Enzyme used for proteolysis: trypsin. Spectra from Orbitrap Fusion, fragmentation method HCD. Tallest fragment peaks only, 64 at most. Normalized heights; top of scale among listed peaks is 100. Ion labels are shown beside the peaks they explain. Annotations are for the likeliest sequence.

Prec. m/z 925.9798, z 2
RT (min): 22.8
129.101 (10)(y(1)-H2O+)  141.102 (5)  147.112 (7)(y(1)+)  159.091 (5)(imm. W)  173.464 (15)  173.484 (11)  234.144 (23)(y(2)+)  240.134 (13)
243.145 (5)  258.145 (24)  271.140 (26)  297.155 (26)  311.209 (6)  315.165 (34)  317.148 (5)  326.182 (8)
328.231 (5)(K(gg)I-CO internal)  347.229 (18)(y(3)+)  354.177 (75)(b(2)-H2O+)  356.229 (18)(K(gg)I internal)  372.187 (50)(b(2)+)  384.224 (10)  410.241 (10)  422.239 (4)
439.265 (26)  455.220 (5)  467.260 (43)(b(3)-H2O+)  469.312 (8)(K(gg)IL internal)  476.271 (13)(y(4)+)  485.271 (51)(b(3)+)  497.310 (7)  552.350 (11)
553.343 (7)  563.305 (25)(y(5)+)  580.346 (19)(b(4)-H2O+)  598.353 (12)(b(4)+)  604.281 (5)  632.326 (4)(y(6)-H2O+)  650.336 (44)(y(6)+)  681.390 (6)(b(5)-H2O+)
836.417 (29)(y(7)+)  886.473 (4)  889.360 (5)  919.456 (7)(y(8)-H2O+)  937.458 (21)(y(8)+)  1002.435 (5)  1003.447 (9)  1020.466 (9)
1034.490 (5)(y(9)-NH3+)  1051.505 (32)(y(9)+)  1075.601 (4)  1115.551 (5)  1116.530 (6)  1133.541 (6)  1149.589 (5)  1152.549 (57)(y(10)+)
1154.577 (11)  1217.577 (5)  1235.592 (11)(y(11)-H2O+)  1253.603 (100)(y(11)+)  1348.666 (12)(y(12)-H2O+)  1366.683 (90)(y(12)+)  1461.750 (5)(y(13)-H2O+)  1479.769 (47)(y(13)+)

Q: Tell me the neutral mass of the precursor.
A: M = (m/z − 1.00728) × 2 = 1849.945 Da.

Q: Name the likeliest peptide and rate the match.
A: EK(gg)ILTTNTWSSELSK
Estimated confidence: very high, 99%